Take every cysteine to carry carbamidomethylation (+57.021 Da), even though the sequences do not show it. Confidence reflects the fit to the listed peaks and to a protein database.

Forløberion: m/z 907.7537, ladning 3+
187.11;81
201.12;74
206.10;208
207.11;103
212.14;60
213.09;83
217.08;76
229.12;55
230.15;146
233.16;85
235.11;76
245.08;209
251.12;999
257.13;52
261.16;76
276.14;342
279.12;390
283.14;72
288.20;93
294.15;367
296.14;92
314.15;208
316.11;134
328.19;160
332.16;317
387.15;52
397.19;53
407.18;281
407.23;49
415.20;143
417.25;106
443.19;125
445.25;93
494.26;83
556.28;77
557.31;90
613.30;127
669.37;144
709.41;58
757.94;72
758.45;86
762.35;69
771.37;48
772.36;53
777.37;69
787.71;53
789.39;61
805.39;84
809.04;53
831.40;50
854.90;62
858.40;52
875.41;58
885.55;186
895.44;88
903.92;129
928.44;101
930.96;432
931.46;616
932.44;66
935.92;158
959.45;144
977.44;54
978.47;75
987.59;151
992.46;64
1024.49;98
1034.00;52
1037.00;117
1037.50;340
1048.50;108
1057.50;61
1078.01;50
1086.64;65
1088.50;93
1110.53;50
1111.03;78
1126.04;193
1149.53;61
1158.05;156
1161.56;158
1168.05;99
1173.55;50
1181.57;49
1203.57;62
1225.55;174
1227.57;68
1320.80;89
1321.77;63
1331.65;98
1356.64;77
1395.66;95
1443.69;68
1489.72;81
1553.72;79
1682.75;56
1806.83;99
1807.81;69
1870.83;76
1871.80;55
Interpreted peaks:
ion	m/z
y2 +M(ox)K	294.15
y3 +I	407.23
y4 +S	494.26
y6 +YN	771.37
y7 +S	858.40
y8 +T	959.45
y9 +E	1088.50
y10 +H	1225.55
y12 +GI	1395.66
y14 +SA	1553.72
y14++	777.37
y15 +E	1682.75
y17 +GM	1870.83
y17++	935.92
y18++ +L	992.46
y21++ +PSF	1158.05
y21+++	772.36
b2 +MF	279.12
b3 +Q	407.18
b17++	932.44
y2-CH4SO	230.15
y2-H2O	276.14
y5-NH3++	296.14
y9-CH4SO	1024.49
y10-CH4SO	1161.56
y17-CH4SO	1806.83
y17-CH4SO++	903.92
y21-CH4SO++	1126.04
y21-NH3++	1149.53
a2	251.12
internal PSF-H2O	314.15
internal PSF	332.16
internal PSFL	445.25
Candidate: MFQPSFLGMESAGIHETSYNSIM(ox)K (0.99)
Formula: C119H181N29O38S3; Precursor error: +4.0 ppm; Bond coverage: 15 of 23; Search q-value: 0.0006; Organism: Caenorhabditis elegans; Precursor neutral mass: 2720.239 Da; Specificity: one end was not made by the enzyme; Order not shown by the fragments: M1-F2, P4-F6, G8-M9, S11-A12, G13-I14, Y19-N20, M23-K24

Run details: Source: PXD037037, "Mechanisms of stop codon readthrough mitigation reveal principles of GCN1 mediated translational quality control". Organisms in this study: Caenorhabditis elegans and Homo sapiens. The sample was digested using trypsin. The spectra come from Q Exactive HF, and fragmentation was by HCD.